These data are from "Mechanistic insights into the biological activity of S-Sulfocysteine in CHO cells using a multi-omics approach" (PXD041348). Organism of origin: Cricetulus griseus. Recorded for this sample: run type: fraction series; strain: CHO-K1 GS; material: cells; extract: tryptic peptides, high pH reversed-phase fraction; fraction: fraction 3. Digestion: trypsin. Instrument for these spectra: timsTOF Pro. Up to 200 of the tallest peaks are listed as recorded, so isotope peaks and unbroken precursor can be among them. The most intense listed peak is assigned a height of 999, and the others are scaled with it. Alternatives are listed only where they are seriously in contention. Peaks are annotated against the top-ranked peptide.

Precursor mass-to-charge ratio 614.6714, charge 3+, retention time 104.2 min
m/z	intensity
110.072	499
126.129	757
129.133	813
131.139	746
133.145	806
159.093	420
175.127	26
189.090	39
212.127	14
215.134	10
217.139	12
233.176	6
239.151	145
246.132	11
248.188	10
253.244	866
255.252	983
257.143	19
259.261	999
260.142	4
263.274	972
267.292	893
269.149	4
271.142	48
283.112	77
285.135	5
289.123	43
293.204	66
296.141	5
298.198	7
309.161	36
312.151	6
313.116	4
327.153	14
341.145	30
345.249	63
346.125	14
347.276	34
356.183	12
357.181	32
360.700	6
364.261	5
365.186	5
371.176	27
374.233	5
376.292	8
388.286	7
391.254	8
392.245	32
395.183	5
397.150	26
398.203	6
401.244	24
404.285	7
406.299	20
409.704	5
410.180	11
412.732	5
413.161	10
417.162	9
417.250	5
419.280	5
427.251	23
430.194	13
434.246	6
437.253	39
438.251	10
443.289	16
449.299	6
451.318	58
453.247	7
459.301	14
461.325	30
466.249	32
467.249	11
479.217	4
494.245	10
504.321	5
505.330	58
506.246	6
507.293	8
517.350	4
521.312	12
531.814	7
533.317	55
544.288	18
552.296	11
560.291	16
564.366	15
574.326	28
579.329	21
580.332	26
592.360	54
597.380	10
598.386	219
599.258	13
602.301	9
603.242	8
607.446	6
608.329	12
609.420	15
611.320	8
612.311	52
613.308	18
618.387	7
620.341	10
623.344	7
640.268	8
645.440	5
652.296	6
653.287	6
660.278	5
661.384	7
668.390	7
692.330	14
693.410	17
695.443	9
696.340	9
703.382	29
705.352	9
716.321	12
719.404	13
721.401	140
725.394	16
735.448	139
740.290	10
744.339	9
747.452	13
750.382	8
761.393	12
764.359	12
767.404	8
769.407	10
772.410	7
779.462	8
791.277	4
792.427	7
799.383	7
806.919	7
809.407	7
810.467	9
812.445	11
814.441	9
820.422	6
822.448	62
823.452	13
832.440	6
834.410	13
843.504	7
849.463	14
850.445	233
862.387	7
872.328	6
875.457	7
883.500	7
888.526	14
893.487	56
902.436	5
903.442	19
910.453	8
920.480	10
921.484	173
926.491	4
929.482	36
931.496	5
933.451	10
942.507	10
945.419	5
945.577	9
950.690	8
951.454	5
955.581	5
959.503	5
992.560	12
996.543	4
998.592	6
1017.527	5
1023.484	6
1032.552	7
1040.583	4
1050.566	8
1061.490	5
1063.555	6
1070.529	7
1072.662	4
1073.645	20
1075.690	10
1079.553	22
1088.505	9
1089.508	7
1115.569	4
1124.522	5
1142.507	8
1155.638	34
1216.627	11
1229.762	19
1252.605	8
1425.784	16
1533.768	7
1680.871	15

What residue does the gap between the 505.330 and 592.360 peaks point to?
The gap comes to 87.030. The residue that fits is serine (S), residue mass 87.032.

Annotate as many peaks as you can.
| m/z | ion |
|---|---|
| 451.318 | y(1) |
| 598.386 | y(2) |
| 735.448 | y(3) |
| 992.560 | y(5) |
| 392.245 | b(1) |
| 505.330 | b(2) |
| 592.360 | b(3) |
| 721.401 | b(4) |
| 850.445 | b(5) |
| 921.484 | b(6) |
| 696.340 | b(9) 2+ |
| 552.296 | y(6)-H2O 2+ |
| 832.440 | b(5)-H2O |
| 564.366 | a(3) |
| 693.410 | a(4) |
| 822.448 | a(5) |
| 893.487 | a(6) |
| 346.125 | internal SEE |
| 395.183 | internal AWH |
| 417.162 | internal SEEA |
| 110.072 | immonium H |
| 159.093 | immonium W |
| 126.129 | tag reporter |
| 129.133 | tag reporter |
| 131.139 | tag reporter |
| 133.145 | tag reporter |
| 823.452 | a(5) isotope |

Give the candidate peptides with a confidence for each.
{"[TMTpro]-SLSEEAWHFK[TMTpro]": "99%"}

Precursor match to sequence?
-2.4 ppm, based on a calculated m/z of 614.6729.

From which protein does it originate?
Neural cell adhesion molecule 1 (Ncam1, A0A9J7FY26), residues 540 to 549 (other genes whose proteins hold it: 1).